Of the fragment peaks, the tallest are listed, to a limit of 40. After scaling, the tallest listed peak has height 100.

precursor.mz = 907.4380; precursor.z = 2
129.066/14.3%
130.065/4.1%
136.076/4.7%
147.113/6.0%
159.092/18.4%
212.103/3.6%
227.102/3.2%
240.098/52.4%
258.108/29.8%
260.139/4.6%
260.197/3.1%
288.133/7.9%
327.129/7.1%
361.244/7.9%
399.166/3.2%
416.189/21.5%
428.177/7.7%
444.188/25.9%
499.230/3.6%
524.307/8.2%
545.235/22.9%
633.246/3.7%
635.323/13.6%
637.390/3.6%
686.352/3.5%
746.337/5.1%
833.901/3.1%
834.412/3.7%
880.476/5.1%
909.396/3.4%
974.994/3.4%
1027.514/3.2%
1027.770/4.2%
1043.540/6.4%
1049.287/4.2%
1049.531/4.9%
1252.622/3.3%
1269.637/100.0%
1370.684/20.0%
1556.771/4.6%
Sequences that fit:
#1 (ac)-SQWTPEYNELYTLK | 99%
Chemical formula: C84H120N18O27
Explained intensity: 82%
Bonds covered: 10 of 13
Protein match: E3 ubiquitin-protein ligase Arkadia (RNF111, Q6ZNA4)
Residues: 2-15
Interpreted peaks: 136.076 -> Imm-Y, 147.113 -> y1, 159.092 -> Imm-W, 227.102 -> PE internal, 240.098 -> b2-H2O, 258.108 -> b2, 260.139 -> WT-CO internal, 260.197 -> y2, 288.133 -> WT internal, 361.244 -> y3, 416.189 -> a3, 444.188 -> b3, 524.307 -> y4, 545.235 -> b4, 635.323 -> y10++, 637.390 -> y5, 746.337 -> PEYNEL internal, 833.901 -> y13-H2O++, 880.476 -> y7, 1043.540 -> y8, 1269.637 -> y10, 1370.684 -> y11, 1556.771 -> y12

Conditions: Derived from Homo sapiens. Experimental condition: strain: U2OS; treatment: hydroxyurea; time: 24 h; extract: His10-SUMO-2 conjugate purification (denaturing). The proteins had been digested by trypsin. Peptides were fragmented with HCD.